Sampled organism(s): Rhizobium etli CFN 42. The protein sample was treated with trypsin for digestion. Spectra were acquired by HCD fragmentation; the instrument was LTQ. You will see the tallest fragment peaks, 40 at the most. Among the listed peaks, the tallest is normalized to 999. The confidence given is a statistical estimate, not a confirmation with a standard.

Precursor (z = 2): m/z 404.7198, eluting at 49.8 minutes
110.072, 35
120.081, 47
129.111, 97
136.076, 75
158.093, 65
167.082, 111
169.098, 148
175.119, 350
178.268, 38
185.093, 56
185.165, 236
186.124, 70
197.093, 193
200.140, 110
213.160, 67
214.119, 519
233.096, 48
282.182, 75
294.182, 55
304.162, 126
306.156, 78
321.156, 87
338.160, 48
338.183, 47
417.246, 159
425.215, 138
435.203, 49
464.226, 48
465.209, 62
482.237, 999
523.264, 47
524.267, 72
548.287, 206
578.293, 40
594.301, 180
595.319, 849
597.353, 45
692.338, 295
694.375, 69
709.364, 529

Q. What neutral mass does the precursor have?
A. 807.425 Da, the result of (m/z minus 1.00728) times 2.

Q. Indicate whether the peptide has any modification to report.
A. Negative.

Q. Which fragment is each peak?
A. y1 +R 175.119, y2 +Y 338.183, y3 +S 425.215, y4 +G 482.237, y5 +I 595.319, y6 +N 709.364, b2 +VN 214.119, y1-NH3 158.093, y2-NH3 321.156, y4-H2O 464.226, y4-NH3 465.209, y5-NH3 578.293, y6-NH3 692.338, b2-NH3 197.093, a2 186.124, immonium Y 136.076

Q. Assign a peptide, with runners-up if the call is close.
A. VNIGSYR, probability 99%

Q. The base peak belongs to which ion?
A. That's y4 at m/z 482.237, in other words the last 4 residues (GSYR), charge 1+.